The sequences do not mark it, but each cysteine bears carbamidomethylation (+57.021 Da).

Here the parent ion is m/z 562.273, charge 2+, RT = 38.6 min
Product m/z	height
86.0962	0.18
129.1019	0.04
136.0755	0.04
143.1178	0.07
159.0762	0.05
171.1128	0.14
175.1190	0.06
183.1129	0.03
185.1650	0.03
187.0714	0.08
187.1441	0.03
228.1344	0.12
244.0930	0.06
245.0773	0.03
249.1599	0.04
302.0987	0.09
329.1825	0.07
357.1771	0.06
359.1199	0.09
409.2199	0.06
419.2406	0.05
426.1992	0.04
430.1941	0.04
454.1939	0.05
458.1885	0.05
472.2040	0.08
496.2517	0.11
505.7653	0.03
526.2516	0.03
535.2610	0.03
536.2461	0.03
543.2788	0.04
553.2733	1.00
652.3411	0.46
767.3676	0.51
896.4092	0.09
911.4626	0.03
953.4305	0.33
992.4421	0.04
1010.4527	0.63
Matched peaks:
m/z 553.27: y5
m/z 1010.45: y10
m/z 767.37: y7
m/z 652.34: y6
m/z 953.43: y9
m/z 86.10: imm L/I
m/z 171.11: b2
m/z 228.13: b3
m/z 496.25: y4
m/z 359.12: internal GGED
m/z 896.41: y8
m/z 302.10: internal GED
m/z 472.20: b5
m/z 187.07: internal GE
m/z 143.12: a2
m/z 329.18: a4
m/z 175.12: y1
m/z 409.22: y3
m/z 244.09: internal GGE
m/z 357.18: b4
m/z 159.08: internal GE-CO
m/z 454.19: b5-H2O
m/z 992.44: y10-H2O
m/z 536.25: y5-NH3
m/z 245.08: internal ED
m/z 535.26: y5-H2O
Proposed sequence: LGGEDVGSSFR (0.99)
Modified residues: none
Molecular formula: C47H74N14O18
Backbone bonds with an ion: 9 of 10
From protein: Protein LOW PSII ACCUMULATION 1 (KIW84_030999, A0A9D5B016)
Protein's organism: Pisum sativum

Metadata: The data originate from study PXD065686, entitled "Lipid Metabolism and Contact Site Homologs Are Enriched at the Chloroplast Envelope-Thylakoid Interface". The material is from Lathyrus oleraceus. Digestion enzyme: trypsin. Source instrument: Orbitrap Eclipse.